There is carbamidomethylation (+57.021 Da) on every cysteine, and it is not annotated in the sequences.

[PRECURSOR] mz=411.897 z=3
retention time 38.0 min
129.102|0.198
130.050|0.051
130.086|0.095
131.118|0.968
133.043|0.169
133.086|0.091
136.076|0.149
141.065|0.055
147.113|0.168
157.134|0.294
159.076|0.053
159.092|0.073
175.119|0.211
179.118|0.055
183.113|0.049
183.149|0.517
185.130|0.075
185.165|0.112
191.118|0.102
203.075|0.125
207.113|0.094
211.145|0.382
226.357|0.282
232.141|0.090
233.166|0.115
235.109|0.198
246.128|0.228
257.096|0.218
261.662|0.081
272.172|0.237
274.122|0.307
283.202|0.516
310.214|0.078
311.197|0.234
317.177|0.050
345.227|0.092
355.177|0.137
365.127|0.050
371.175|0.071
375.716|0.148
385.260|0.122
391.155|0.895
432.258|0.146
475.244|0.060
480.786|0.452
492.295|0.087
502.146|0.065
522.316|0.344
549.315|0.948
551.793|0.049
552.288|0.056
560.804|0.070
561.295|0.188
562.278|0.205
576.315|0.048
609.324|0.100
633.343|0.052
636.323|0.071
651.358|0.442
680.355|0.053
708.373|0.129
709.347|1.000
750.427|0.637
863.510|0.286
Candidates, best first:
#1 LCPLVEHLPR [near certain]
Formula: C55H92N16O14S | Theoretical neutral mass: 1232.6700 Da | Cleavages seen: 9 of 9 | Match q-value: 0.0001 | Protein: Sterol regulatory element-binding protein 1 (SREBF1, P36956) | Observed mass: 1232.669 Da | Order not fixed by the main ion series: none
Annotated peaks: 175.119 (y1), 272.172 (y2), 385.260 (y3), 522.316 (y4), 261.662 (y4++), 651.358 (y5), 750.427 (y6), 375.716 (y6++), 863.510 (y7), 432.258 (y7++), 480.786 (y8++), 560.804 (y9++), 274.122 (b2), 371.175 (b3), 633.343 (y5-H2O), 317.177 (y5-H2O++), 551.793 (y9-H2O++), 552.288 (y9-NH3++), 246.128 (a2), 310.214 (internal-PLV), 576.315 (internal-PLVEH), 133.043 (C(cam) immonium)

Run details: Taxon: Homo sapiens. Pan-14-3-3 antibody immunoprecipitation from 1 mg lysate on protein A/G magnetic beads, on-bead trypsin digestion, C18 desalting; nanoLC C18 50 cm, 68 min gradient, Orbitrap Exploris 480, DDA HCD positive mode. Sample conditions: strain: MCF7; material: cells; extract: pan-14-3-3 immunoprecipitation. Proteolytic enzyme: trypsin. Instrument: Orbitrap Exploris 480, HCD.